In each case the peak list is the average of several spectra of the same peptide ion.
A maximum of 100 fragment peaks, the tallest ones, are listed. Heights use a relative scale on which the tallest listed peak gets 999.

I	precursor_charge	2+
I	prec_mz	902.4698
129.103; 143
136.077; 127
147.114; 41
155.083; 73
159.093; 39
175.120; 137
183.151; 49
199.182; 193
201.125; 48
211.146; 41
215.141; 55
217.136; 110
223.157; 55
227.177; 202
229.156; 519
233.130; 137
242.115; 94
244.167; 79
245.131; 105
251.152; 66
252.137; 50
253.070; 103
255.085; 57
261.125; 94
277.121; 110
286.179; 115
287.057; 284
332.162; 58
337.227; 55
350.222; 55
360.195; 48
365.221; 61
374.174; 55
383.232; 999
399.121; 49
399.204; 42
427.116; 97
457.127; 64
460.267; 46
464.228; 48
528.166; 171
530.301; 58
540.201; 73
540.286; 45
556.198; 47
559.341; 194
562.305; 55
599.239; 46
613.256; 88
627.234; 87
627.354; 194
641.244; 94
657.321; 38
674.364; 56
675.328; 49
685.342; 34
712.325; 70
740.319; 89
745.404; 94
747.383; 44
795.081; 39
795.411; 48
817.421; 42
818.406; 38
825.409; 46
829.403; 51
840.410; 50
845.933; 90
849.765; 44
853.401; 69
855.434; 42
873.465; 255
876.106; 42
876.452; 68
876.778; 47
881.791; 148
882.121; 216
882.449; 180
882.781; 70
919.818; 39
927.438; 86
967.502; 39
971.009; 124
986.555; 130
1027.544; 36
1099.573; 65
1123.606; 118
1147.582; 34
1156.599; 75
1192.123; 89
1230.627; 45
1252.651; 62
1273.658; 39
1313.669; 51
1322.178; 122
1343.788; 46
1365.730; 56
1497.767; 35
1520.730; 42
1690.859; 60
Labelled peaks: y7 873.47 | y4 559.34 | y1 175.12 | y8 986.56 | y9 1123.61 | y6 745.40 | y14^2 845.93 | y10 1252.65 | y14 1690.86 | y11 1365.73 | y5 674.36 | y9^2 562.31 | y3 460.27 | y13^2 817.42 | W immonium 159.09 | b7 818.41
Proposed peptide: LGHMLEHIQADVWVR (prob. 99%)
PTMs: none | Share of listed intensity explained: 16% | Protein: Methionine--tRNA ligase (metG, P00959) | Position in protein: 23-37 | Species: Escherichia coli

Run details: This sample is of Escherichia coli origin. MS2 fragmentation method: HCD.